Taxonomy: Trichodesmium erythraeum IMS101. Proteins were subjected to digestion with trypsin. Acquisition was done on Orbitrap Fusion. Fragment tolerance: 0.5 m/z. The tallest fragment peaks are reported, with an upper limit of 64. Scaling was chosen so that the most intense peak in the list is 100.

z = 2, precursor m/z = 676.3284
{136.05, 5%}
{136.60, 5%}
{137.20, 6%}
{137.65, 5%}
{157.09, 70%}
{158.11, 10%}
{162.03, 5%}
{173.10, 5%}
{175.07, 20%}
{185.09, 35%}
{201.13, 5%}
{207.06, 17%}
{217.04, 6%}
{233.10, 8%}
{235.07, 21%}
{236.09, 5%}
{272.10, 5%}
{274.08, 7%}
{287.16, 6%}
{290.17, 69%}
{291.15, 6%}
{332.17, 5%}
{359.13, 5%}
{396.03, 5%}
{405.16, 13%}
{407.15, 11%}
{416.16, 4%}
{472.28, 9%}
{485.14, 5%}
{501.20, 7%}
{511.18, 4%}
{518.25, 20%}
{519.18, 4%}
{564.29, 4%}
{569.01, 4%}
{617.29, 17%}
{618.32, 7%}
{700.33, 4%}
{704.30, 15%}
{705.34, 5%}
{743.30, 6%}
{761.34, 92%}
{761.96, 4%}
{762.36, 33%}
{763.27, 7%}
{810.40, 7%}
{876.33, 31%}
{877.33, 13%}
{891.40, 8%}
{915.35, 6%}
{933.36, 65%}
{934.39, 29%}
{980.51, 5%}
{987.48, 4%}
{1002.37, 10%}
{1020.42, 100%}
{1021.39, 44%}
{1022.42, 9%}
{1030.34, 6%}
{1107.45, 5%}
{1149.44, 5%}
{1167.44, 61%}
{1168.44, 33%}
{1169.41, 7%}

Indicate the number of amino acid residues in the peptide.
Peptide length = 13 residues.

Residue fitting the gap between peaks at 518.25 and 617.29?
Difference 99.04, in line with valine (V) (residue mass 99.07).

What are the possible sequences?
AIFSGDGSVLDDR, 0.99

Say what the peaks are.
157.09 is a2 or y1-H2O, 175.07 is y1, 185.09 is b2, 272.10 is y2-H2O, 290.17 is y2, 332.17 is b3, 405.16 is y3, 501.20 is y4-NH3, 518.25 is y4, 519.18 is y4 iso1, 617.29 is y5, 618.32 is y5 iso1, 704.30 is y6, 705.34 is y6 iso1, 743.30 is y7-H2O, 761.34 is y7, 876.33 is y8, 877.33 is y8 iso1, 915.35 is y9-H2O, 933.36 is y9, 934.39 is y9 iso1, 1002.37 is y10-H2O, 1020.42 is y10, 1021.39 is y10 iso1, 1149.44 is y11-H2O, 1167.44 is y11, 1168.44 is y11 iso1

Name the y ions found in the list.
y1, y2, y3, y4, y5, y6, y7, y8, y9, y10 and y11.

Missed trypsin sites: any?
Zero.

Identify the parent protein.
Phycocyanin, beta subunit (Tery_5049, Q10UW7), residues 96 to 108.